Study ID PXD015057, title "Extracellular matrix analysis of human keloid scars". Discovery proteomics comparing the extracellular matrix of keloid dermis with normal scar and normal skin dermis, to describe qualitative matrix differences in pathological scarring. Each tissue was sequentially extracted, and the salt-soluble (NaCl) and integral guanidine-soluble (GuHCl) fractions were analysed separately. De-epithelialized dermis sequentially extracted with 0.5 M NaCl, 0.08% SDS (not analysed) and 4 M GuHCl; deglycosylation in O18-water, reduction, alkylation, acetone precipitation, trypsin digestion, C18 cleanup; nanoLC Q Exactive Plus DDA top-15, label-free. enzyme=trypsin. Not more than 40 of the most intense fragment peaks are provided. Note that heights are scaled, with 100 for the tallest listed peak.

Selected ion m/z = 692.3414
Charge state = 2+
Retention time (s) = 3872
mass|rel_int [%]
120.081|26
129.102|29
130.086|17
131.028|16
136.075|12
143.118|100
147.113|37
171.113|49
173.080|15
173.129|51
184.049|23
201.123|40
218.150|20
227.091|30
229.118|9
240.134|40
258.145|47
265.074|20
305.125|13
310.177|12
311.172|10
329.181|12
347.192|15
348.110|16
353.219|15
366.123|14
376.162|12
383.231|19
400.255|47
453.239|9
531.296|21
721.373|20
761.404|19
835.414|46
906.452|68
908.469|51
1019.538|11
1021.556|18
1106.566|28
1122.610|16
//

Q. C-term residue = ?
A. K = lysine.

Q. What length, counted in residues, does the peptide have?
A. Number of residues: 12.

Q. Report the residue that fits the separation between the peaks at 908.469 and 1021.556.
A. Between the peaks lies a gap of 113.087, matching leucine or isoleucine (L/I), for which the residue mass is 113.084.

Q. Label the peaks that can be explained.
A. 120.081: immonium F, 129.102: y1-H2O, 130.086: y1-NH3, 147.113: y1, 258.145: y2-H2O, 329.181: y3-H2O, 347.192: y3, 761.404: y7, 908.469: y8, 1021.556: y9, 1122.610: y10

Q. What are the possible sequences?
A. NM(ox)TLFSDLVAEK [90%]

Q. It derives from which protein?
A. Collagen alpha-2(VI) chain (COL6A2, P12110), residues 785 to 796.

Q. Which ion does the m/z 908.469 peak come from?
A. Peak m/z 908.469 -> y8: the last 8 residues (FSDLVAEK), charge 1+.